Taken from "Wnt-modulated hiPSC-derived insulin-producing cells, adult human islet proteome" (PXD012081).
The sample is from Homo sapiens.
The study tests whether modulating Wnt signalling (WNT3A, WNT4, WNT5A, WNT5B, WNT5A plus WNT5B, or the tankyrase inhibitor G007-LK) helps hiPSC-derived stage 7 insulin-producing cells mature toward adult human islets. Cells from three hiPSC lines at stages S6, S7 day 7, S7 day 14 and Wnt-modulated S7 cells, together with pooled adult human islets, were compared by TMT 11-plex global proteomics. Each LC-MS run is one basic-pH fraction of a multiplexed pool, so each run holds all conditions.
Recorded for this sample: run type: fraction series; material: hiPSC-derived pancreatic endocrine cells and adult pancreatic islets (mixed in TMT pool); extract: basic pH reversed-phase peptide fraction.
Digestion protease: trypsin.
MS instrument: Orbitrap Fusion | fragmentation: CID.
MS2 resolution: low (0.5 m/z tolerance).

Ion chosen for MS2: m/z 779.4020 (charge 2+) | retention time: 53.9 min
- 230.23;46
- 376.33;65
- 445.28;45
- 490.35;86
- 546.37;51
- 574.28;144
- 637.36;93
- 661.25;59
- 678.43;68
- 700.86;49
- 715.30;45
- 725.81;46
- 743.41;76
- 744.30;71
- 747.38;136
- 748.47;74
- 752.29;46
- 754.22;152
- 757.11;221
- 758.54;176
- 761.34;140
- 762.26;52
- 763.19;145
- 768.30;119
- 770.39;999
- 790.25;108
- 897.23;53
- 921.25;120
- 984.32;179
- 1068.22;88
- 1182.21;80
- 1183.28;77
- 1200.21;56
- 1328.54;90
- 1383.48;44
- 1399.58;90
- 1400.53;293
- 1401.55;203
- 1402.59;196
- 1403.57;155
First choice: [TMT6plex]-GGTESEMFNK[TMT6plex]
Confidence: 0.99
Formula: C61[13C]8H110N14[15N]2O22S
Theoretical neutral mass: 1556.7910 Da
Mass error: -1.0 ppm
Intensity explained: 45%
Cleavages seen: 7 of 9
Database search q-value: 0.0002
Protein: DNA polymerase subunit gamma-1 (POLG, P54098)
Neutral mass: 1556.789 Da
Assigned peaks: y1 (376.33), y2 (490.35), y3 (637.36), y4 (768.30), y5 (897.23), y6 (984.32), b3 (445.28), b4 (574.28), b5 (661.25), b6 (790.25), b7 (921.25), b8 (1068.22), b9 (1182.21), a4 (546.37), precursor-H2O 2+ (770.39)